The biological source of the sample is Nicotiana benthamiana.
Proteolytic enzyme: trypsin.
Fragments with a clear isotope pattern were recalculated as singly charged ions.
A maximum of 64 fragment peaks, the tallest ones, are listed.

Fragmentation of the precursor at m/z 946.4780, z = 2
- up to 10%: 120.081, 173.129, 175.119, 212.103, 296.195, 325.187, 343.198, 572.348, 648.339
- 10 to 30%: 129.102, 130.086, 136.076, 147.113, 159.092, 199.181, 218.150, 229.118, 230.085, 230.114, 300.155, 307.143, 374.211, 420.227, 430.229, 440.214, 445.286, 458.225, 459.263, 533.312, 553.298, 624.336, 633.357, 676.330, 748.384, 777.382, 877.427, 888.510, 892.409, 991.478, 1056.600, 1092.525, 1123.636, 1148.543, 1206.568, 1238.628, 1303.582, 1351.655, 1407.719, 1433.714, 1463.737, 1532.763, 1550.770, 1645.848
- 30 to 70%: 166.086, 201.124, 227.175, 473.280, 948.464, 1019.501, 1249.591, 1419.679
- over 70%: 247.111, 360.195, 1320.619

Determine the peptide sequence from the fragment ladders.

Precursor at m/z 946.4780 and 2+, hence neutral mass 1890.941 Da.

Reading from the C-terminal end, the y series starts at water plus a proton (19.018):
y1 147.113: +128.095 = K
y2 307.143: +160.030 = C(+57.02)
y3 420.227: +113.084 = L/I
y4 533.312: +113.085 = L/I
y5 648.339: +115.027 = D
y6 777.382: +129.043 = E
y7 892.409: +115.027 = D
y8 991.478: +99.069 = V
y9 1092.525: +101.047 = T
y10 1206.568: +114.043 = N
y11 1320.619: +114.051 = N
y12 1419.679: +99.060 = V
y13 1532.763: +113.084 = L/I
y14 1645.848: +113.085 = L/I
Taking the last y ion from MH+ leaves 246.10 = possibly M(+15.99) + V (order not shown)

From the N-terminus, the b series, with one proton (1.007) as its origin:
b2 247.111: +246.104 = possibly M(+15.99) + V (order not shown)
b3 360.195: +113.084 = L/I
b4 473.280: +113.085 = L/I
b5 572.348: +99.068 = V

What the steps support is <gap 246.104>LLVNNTVDEDLLC[Carbamidomethyl]K; they leave the rest open. Leu and Ile weigh the same, so both are written L.

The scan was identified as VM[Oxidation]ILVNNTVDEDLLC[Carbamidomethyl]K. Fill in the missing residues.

Gap 246.104 -> VM[Oxidation] (246.104)
Peptide mass: 1890.943 Da (calculated).

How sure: confident
Fragment annotation: 129.10 y1-H2O, 130.09 y1-NH3, 147.11 y1, 173.13 int TV-CO, 199.18 int IL-CO, 201.12 int TV, 227.18 int IL, 229.12 int DL, 247.11 b2, 296.20 b3-CH4SO, 307.14 y2, 360.20 b3, 374.21 int M[Oxidation]IL, 420.23 y3, 445.29 a4, 473.28 b4, 533.31 y4, 572.35 b5, 648.34 y5, 777.38 y6, 892.41 y7, 991.48 y8, 1092.53 y9, 1206.57 y10, 1303.58 y11-NH3, 1320.62 y11, 1419.68 y12, 1532.76 y13, 1645.85 y14